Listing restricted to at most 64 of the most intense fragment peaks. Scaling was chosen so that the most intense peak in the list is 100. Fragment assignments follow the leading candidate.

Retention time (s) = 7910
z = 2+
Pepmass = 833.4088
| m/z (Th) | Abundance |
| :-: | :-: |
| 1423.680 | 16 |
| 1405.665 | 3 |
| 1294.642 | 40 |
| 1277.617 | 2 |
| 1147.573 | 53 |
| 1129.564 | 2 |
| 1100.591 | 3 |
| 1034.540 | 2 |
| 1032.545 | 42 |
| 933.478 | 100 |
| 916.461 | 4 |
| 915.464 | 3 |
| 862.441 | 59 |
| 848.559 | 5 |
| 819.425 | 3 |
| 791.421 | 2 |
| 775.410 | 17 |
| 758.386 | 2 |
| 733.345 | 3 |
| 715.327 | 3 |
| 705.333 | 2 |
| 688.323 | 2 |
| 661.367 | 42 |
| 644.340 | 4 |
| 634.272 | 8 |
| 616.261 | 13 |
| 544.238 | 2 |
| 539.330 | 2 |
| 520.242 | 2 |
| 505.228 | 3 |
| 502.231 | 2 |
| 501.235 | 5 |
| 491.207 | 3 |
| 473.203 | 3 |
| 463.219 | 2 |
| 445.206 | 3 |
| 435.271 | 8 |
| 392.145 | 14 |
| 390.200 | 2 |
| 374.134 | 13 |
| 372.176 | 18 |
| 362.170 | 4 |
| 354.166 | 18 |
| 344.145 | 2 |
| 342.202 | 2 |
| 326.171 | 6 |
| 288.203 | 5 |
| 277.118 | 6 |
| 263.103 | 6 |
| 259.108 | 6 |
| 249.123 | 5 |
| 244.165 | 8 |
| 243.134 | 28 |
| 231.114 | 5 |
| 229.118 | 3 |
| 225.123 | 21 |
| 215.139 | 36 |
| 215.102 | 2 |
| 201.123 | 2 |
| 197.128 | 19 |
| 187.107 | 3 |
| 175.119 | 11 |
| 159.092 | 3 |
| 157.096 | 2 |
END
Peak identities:
  175.119 y1 +R
  288.203 y2 +L
  435.271 y3 +F
  661.367 y5 +PE
  775.410 y6 +N
  862.441 y7 +S
  933.478 y8 +A
  1032.545 y9 +V
  1147.573 y10 +D
  1294.642 y11 +F
  1423.680 y12 +E
  243.134 b2 +EL
  372.176 b3 +E
  634.272 b5 +FD
  733.345 b6 +V
  644.340 y5-NH3
  758.386 y6-NH3
  915.464 y8-H2O
  1129.564 y10-H2O
  1277.617 y11-NH3
  1405.665 y12-H2O
  225.123 b2-H2O
  354.166 b3-H2O
  501.235 b4-H2O
  616.261 b5-H2O
  715.327 b6-H2O
  215.139 a2
  187.107 internal DV-CO
  215.102 internal DV
  249.123 internal EF-CO
  259.108 internal EF-H2O
  263.103 internal FD
  277.118 internal EF
  362.170 internal FDV
  374.134 internal EFD-H2O
  390.200 internal LEF
  392.145 internal EFD
  505.228 internal LEFD
Putative peptide: ELEFDVASNPEFLR
Est. probability: 0.99
Molecular formula: C75H112N18O25
Calculated monoisotopic mass: 1664.8046 Da
Precursor error: -0.9 ppm
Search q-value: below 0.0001
Protein match: UDP-glucose 6-dehydrogenase (nsd, O66443)
Location: 142-155
Measured neutral mass: 1664.803 Da
Order not shown by the fragments: E1-L2, P10-E11
Likely co-fragmented peptide: KFEDISVPLAPLLPK (2+), giving y2 244.165, b4 520.242, b7 819.425, y8 848.559, b10 1100.591

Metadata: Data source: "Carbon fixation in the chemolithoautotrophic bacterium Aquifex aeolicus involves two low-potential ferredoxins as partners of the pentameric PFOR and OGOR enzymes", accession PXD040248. Origin (species): Aquifex aeolicus. Enzymatic digestion was performed using trypsin. Acquisition details: instrument Q Exactive, fragmentation HCD.